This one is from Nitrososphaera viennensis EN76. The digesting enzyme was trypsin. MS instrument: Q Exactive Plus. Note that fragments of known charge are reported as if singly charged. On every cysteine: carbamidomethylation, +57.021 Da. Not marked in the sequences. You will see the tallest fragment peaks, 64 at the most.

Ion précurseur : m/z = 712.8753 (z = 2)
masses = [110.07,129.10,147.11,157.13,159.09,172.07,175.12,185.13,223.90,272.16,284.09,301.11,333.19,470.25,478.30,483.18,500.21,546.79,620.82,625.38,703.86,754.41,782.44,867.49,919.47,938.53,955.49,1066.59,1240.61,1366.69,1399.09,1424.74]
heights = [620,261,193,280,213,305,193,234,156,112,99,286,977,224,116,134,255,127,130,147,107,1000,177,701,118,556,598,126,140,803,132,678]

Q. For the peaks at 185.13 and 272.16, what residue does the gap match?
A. Gap of 87.03 observed, consistent with residue mass 87.03 for serine (S).

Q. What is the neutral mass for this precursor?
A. That works out to 1423.736 Da: (m/z − 1.00728) × 2.

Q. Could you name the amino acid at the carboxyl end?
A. K = lysine.

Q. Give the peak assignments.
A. y1+ +K (147.11), y2+ +W (333.19), y3+ +H (470.25), y7+ (782.44), y11+ (1240.61), y11++ (620.82), b2+ +AL (185.13), b3+ +S (272.16), b10+ (955.49), b11++ +H (546.79), y1-H2O+ (129.10), a2+ (157.13), prec-H2O++ (703.86), immonium H (110.07), immonium W (159.09)

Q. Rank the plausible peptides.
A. ALSFSHGAAIHWK, high, 99%

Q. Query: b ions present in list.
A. b2, b3, b10 and b11.